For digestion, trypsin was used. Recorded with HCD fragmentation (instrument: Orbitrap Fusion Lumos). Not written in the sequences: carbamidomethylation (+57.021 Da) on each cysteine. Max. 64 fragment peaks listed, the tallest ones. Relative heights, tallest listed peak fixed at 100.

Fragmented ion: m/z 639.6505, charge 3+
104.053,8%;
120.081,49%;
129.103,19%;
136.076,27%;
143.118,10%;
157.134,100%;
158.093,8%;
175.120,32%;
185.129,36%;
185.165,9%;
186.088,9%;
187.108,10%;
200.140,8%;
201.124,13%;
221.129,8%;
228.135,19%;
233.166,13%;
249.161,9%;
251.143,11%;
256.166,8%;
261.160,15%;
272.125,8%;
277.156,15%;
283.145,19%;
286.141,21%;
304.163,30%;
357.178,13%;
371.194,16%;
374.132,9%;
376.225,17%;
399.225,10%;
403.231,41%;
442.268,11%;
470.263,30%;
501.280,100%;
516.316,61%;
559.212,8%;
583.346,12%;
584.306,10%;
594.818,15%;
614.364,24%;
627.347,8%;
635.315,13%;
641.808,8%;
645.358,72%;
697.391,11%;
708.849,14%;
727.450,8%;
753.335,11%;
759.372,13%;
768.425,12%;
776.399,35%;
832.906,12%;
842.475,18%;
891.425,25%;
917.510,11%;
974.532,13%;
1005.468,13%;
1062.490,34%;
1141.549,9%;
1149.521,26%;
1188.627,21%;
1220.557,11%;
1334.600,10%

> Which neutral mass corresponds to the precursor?
Neutral mass: 1915.930 Da; formula: (m/z − 1.00728) × 3.

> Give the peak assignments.
157.134 a2+; 645.358 y5+; 516.316 y4+; 403.231 y3+; 185.129 b2+; 776.399 y6+; 1062.490 y9+; 175.120 y1+; 470.263 b5+; 304.163 y2+; 1149.521 y10+; 891.425 y7+; 286.141 internal ADV; 228.135 internal IN; 371.194 b4+; 759.372 y6-NH3+; 1005.468 y8+; 768.425 b8+; 583.346 b6+; 442.268 a5+; 1220.557 y11+; 697.391 b7+; 1334.600 y12+; 399.225 internal IADV; 186.088 internal NA; 1141.549 b12+; 374.132 internal SGND; 256.166 b3+; 158.093 y1-NH3+; 104.053 M immonium; 627.347 y5-H2O+; 200.140 internal IN-CO

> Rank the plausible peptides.
AIADVINASGNDMELVER
Conf.: 0.99
Not ruled out: none
Probable co-eluting peptide: VSAGVKDFIGVDIIPTGAR/3 at m/z 639.03, with 187.108 b2+; 501.280 y5+; 614.364 y6+; 727.450 y7+; 842.475 y8+; 917.510 b9+; 974.532 b10+; 1188.627 b12+